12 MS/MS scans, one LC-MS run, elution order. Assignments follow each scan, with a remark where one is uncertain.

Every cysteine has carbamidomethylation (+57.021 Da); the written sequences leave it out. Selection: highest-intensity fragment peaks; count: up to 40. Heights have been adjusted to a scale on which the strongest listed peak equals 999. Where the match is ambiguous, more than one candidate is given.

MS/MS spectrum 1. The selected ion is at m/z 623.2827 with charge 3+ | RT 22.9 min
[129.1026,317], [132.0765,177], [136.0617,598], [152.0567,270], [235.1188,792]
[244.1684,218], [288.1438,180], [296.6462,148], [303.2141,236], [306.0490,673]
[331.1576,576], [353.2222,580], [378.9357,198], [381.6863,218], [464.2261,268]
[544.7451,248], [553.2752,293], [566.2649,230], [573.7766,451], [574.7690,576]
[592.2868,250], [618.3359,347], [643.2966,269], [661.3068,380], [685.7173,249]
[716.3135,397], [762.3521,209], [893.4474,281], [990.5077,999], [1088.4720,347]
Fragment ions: y2+ +PK = 244.1684, y6+ = 716.3135, y10+ = 1088.4720, y10++ = 544.7451, b2+ +HP = 235.1188, b5+ +ASA = 464.2261, b6+ +Q = 592.2868, b6++ = 296.6462, y1-H2O+ = 129.1026, y6-H3PO4+ = 618.3359, y9-H3PO4+ = 893.4474, y10-H3PO4+ = 990.5077, b3-H2O+ = 288.1438, b7-H2O+ = 661.3068, b7-H2O++ = 331.1576, b8-H2O+ = 762.3521, b8-H2O++ = 381.6863
Putative peptide: HPASAQSTPSSTPHAS[Phospho]PK (0.90)

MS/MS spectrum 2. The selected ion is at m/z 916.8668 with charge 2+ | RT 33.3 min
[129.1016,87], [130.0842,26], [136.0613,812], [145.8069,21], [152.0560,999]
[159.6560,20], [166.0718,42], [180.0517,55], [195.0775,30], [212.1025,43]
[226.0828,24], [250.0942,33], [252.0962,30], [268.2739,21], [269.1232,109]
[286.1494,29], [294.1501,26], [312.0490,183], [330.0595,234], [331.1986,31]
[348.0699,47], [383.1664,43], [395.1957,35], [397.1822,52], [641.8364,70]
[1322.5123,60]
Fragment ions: y2+ +M[Oxidation]K = 294.1501, y3+ +T = 395.1957, y10+ = 1322.5123, b2+ +NP = 212.1025, b3+ +G = 269.1232, b4+ +N = 383.1664, y1-H2O+ = 129.1016, y1-NH3+ = 130.0842, y3-CH4SO+ = 331.1986, b2-NH3+ = 195.0775, b3-NH3+ = 252.0962
Putative peptide: NPGNQAAY[Phospho]EHFETM[Oxidation]K (0.85) / other (0.15)

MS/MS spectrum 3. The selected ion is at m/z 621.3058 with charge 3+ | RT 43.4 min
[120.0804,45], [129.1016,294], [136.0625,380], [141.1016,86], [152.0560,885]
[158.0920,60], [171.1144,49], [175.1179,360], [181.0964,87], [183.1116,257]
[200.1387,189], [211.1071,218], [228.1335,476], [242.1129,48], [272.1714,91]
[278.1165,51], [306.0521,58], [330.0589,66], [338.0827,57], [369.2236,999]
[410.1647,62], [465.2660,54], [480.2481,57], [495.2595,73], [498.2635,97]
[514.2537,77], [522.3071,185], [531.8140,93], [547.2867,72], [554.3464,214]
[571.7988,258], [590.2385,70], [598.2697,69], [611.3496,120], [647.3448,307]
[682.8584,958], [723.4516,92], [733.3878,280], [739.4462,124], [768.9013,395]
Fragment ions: y1+ +R = 175.1179, y2+ +P = 272.1714, y3+ +P = 369.2236, y4+ +E = 498.2635, y5+ +I = 611.3496, y6+ +K = 739.4462, b2+ +LN = 228.1335, y1-NH3+ = 158.0920, y9-H2O++ = 547.2867, y11-H3PO4++ = 647.3448, y12-H3PO4++ = 682.8584, y13-H3PO4++ = 733.3878, y14-H3PO4++ = 768.9013, b2-NH3+ = 211.1071, a2+ = 200.1387
Putative peptide: LNATAS[Phospho]LEQDKIEPPR (0.99)

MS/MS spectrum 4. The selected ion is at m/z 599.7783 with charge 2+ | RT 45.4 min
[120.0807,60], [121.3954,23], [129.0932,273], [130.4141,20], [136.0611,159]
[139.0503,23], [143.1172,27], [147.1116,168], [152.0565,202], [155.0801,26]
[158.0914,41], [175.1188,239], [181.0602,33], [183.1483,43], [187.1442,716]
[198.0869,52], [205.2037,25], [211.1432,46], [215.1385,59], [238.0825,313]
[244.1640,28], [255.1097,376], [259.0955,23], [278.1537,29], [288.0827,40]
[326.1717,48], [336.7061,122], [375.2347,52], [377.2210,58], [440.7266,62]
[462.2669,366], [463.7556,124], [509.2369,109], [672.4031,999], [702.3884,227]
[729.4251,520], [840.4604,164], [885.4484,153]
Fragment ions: y1+ +R = 175.1188, y3+ +SI = 375.2347, y4+ +S = 462.2669, y6+ +PL = 672.4031, y6++ = 336.7061, y7+ +G = 729.4251, y1-NH3+ = 158.0914, y8-NH3+ = 840.4604, y9-H3PO4++ = 463.7556, GP internal = 155.0801, PL-CO internal = 183.1483, PL internal = 211.1432
Putative peptide: SSS[Phospho]QGPLSSIR (0.75) / SS[Phospho]SQGPLSSIR (0.15) / S[Phospho]SSQGPLSSIR (0.05)
Too few site-determining ions to place the modification firmly.

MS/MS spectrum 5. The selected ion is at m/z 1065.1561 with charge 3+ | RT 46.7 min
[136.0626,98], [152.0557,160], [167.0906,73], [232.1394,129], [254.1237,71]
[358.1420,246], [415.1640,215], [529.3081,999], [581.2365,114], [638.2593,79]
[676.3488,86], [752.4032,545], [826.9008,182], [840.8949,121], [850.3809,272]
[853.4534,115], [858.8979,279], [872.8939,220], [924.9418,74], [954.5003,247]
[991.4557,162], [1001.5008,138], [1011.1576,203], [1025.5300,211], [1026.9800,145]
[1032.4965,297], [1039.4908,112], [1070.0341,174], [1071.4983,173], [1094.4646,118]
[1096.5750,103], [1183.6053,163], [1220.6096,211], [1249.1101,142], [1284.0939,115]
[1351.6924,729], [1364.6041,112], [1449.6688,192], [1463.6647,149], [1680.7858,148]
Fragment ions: y2+ +GR = 232.1394, y5+ +PSL = 529.3081, y8+ +PGS[Phospho] = 850.3809, y15+ = 1449.6688, b3+ +[Gln->pyro-Glu]-QVM[Oxidation] = 358.1420, b4+ +G = 415.1640, b11+ = 1094.4646, b14+ +GNV = 1364.6041, b15+ +V = 1463.6647, b18++ +SGH = 872.8939, b23++ = 1071.4983, y8-H3PO4+ = 752.4032, y9-H3PO4+ = 853.4534, y10-H3PO4+ = 954.5003, y11-H3PO4+ = 1025.5300, y12-H3PO4+ = 1096.5750, y13-H3PO4+ = 1183.6053, y15-H3PO4+ = 1351.6924, y15-H3PO4++ = 676.3488, y22-H3PO4++ = 1001.5008, y23-H3PO4++ = 1070.0341, y26-H3PO4++ = 1220.6096, y27-H3PO4++ = 1249.1101, b6-H2O+ = 581.2365, b7-H2O+ = 638.2593, b18-CH4SO+ = 1680.7858, b21-H2O++ = 991.4557, b28-H3PO4++ = 1284.0939, parent-H3PO4+++ = 1032.4965
Putative peptide: [Gln->pyro-Glu]-QVM[Oxidation]GPSGPGFHGNVVSGHPASAATTPGS[Phospho]PSLGR (0.99)

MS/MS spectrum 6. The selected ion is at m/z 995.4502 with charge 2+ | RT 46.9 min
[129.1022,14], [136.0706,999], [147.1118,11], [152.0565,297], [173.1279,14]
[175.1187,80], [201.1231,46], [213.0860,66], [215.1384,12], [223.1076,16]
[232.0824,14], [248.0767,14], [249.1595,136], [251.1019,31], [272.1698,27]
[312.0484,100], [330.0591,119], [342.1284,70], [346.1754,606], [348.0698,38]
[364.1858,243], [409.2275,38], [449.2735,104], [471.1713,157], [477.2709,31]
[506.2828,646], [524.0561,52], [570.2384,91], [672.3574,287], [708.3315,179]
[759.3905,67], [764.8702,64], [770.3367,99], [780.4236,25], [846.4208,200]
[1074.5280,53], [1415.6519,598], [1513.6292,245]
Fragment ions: y1+ +R = 175.1187, y3+ +PH = 409.2275, y4+ +P = 506.2828, y6+ +PS[Phospho] = 770.3367, y13+ = 1513.6292, b2+ +IS = 201.1231, b3+ +Y = 364.1858, b4+ +I = 477.2709, y6-H3PO4+ = 672.3574, y7-H3PO4+ = 759.3905, y8-H3PO4+ = 846.4208, y10-H3PO4+ = 1074.5280, y13-H3PO4+ = 1415.6519, y13-H3PO4++ = 708.3315, y14-H3PO4++ = 764.8702, b3-H2O+ = 346.1754, a2+ = 173.1279, a4+ = 449.2735, PD internal = 213.0860, SY-CO internal = 223.1076, SY internal = 251.1019, PDE internal = 342.1284, PDEE internal = 471.1713, PDEEV internal = 570.2384
Putative peptide: ISYIPDEEVSSPS[Phospho]PPHR (0.99)

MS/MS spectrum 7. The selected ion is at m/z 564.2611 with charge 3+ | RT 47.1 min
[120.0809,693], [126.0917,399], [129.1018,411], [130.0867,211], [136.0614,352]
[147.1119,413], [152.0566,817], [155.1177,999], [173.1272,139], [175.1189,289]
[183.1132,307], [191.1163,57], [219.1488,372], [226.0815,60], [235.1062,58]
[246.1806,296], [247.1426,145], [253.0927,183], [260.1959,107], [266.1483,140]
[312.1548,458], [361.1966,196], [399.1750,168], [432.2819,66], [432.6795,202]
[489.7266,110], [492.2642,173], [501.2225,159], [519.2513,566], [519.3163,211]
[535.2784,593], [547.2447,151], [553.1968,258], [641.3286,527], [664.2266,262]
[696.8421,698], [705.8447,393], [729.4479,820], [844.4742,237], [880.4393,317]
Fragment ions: y1+ +K = 147.1119, y2+ +V = 246.1806, y3++ +V = 173.1272, y4+ +S = 432.2819, y5+ +S = 519.3163, y7+ +PL = 729.4479, y8+ +D = 844.4742, y12++ = 641.3286, y13++ +E = 705.8447, y1-H2O+ = 129.1018, y1-NH3+ = 130.0867, y13-H2O++ = 696.8421, b2-H3PO4+ = 183.1132, b3-H3PO4+ = 312.1548, b8-H3PO4++ = 432.6795, a2+ = 253.0927
Putative peptide: S[Phospho]LEGENHDPLSSVVK (0.99)

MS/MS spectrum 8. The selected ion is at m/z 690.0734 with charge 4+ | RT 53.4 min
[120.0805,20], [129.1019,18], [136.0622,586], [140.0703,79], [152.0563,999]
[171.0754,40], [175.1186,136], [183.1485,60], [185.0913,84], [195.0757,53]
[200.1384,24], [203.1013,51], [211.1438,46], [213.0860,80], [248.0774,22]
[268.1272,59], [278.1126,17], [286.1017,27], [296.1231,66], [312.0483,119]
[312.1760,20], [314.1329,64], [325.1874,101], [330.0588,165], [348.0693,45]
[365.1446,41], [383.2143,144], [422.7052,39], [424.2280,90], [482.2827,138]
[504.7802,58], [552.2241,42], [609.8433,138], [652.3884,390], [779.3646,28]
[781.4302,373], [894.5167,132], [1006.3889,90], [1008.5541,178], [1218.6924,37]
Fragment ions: y1+ +R = 175.1186, y2+ +H = 312.1760, y3+ +A = 383.2143, y4+ +V = 482.2827, y6+ +GL = 652.3884, y7+ +E = 781.4302, y8+ +L = 894.5167, y9+ +N = 1008.5541, y9++ = 504.7802, y11+ +PL = 1218.6924, b2-H2O+ = 213.0860, b3-H2O+ = 314.1329, a2+ = 203.1013, PLN internal = 325.1874
Putative peptide: ETTSDPSRT[Phospho]PEEEPLNLEGLVAHR (0.20) / ET[Phospho]TSDPSRTPEEEPLNLEGLVAHR (0.20) / ETTS[Phospho]DPSRTPEEEPLNLEGLVAHR (0.20) / ETTSDPS[Phospho]RTPEEEPLNLEGLVAHR (0.15) / other (0.25)
Too few site-determining ions to place the modification firmly.

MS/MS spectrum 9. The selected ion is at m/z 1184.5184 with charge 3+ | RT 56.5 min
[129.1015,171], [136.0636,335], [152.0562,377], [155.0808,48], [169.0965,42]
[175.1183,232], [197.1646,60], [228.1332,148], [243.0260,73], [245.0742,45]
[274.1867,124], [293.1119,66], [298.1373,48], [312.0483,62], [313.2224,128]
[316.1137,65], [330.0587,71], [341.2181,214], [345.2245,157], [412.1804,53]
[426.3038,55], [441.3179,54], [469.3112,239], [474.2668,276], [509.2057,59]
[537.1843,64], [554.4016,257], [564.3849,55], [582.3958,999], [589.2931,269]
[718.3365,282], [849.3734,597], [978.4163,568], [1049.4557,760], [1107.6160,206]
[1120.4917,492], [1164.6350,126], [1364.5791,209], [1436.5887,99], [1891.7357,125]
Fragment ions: y1+ +R = 175.1183, y2+ +V = 274.1867, y3+ +A = 345.2245, y4+ +E = 474.2668, y5+ +D = 589.2931, y6+ +E = 718.3365, y7+ +M = 849.3734, y8+ +E = 978.4163, y9+ +A = 1049.4557, y10+ +A = 1120.4917, b5+ = 469.3112, b6+ +L = 582.3958, b12+ = 1107.6160, b13+ +G = 1164.6350, y17-H3PO4+ = 1891.7357, y28-H3PO4++ = 1436.5887, b6-H2O+ = 564.3849, a5+ = 441.3179, a6+ = 554.4016, GP internal = 155.0808, PA internal = 169.0965, LGG internal = 228.1332, DE internal = 245.0742, PEA internal = 298.1373, DEA internal = 316.1137, LGGL internal = 341.2181, PAGGE internal = 412.1804
Putative peptide: KLGGLLPAGGENGPEATDVS[Phospho]DEDEAAEMEDEAVR (0.80) / KLGGLLPAGGENGPEAT[Phospho]DVSDEDEAAEMEDEAVR (0.10)
Too few site-determining ions to place the modification firmly.

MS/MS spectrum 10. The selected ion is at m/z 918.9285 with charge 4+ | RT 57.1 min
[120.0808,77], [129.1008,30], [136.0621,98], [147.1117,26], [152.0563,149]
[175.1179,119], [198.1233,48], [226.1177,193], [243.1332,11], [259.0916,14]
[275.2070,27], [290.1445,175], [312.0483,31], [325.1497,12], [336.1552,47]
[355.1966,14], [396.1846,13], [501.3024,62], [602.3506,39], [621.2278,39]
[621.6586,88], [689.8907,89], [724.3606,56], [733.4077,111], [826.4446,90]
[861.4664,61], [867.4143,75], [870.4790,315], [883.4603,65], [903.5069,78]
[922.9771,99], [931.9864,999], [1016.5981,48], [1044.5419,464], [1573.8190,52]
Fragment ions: y1+ +R = 175.1179, y2+ +D = 290.1445, y12++ = 689.8907, y13++ +S = 733.4077, y15++ +GE = 826.4446, y16++ +N = 883.4603, y17++ +P = 931.9864, y17+++ = 621.6586, y19++ +PQ = 1044.5419, y17-H2O++ = 922.9771, b6-H3PO4+ = 621.2278, PQ-CO internal = 198.1233, PQ internal = 226.1177, LE internal = 243.1332
Putative peptide: TAST[Phospho]PT[Phospho]PPQTGGSLEPQPNGESPQVAVIIRPDDR (0.20) / TAS[Phospho]T[Phospho]PTPPQTGGSLEPQPNGESPQVAVIIRPDDR (0.10) / TAS[Phospho]TPT[Phospho]PPQTGGSLEPQPNGESPQVAVIIRPDDR (0.10) / TAST[Phospho]PTPPQTGGS[Phospho]LEPQPNGESPQVAVIIRPDDR (0.10) / other (0.50)
Too few site-determining ions to place the modification firmly.

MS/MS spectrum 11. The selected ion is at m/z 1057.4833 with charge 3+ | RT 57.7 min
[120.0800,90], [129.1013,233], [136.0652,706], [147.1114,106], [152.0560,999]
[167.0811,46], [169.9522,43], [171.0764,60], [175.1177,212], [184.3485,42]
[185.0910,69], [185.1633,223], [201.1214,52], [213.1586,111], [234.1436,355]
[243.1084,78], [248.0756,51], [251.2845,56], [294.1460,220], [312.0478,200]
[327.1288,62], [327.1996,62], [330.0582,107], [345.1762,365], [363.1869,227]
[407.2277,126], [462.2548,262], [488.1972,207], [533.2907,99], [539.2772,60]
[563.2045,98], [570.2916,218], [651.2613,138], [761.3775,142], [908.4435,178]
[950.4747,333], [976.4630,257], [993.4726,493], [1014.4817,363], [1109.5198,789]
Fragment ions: y1+ +K = 147.1114, y2+ +S = 234.1436, y3+ +E = 363.1869, y4+ +V = 462.2548, y5+ +A = 533.2907, y7+ +NN = 761.3775, y8+ +F = 908.4435, y10+ +SN = 1109.5198, b2+ +VI = 213.1586, y1-H2O+ = 129.1013, y3-H2O+ = 345.1762, b5-NH3+ = 539.2772, a2+ = 185.1633, imm. F = 120.0800
Putative peptide: VITNQYNS[Phospho]PTGLYSSENISNFNNAVESK (0.55) / VITNQYNSPTGLYS[Phospho]SENISNFNNAVESK (0.10) / VITNQYNSPTGLYSS[Phospho]ENISNFNNAVESK (0.10) / VITNQYNSPTGLY[Phospho]SSENISNFNNAVESK (0.05) / other (0.20)
Too few site-determining ions to place the modification firmly.

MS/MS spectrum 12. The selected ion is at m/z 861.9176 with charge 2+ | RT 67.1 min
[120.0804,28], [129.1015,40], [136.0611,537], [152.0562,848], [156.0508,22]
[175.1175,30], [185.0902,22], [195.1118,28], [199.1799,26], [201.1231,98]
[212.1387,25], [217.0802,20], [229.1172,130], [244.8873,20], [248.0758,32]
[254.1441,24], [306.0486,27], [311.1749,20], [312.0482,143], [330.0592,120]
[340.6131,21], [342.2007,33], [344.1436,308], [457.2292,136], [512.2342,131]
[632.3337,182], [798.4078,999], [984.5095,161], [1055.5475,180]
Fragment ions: y1+ +R = 175.1175, y6+ = 632.3337, b2+ +DL = 229.1172, b3+ +D = 344.1436, b4+ +L = 457.2292, y8-H3PO4+ = 798.4078, y10-H3PO4+ = 984.5095, y11-H3PO4+ = 1055.5475, a2+ = 201.1231, PS internal = 185.0902, LDL internal = 342.2007
Putative peptide: DLDLLASVPS[Phospho]PSSVSR (0.95)

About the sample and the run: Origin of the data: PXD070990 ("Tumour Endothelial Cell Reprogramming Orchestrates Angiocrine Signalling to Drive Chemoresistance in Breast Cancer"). Derived from Mus musculus. Conditions of this sample: strain: MMTV-PyMT tumour-derived cancer cells; material: cultured tumour epithelial cells; time: 2 days; extract: phosphopeptides (TiO2 enrichment). Peptides were generated by digestion with trypsin. The peptides were measured on Q Exactive.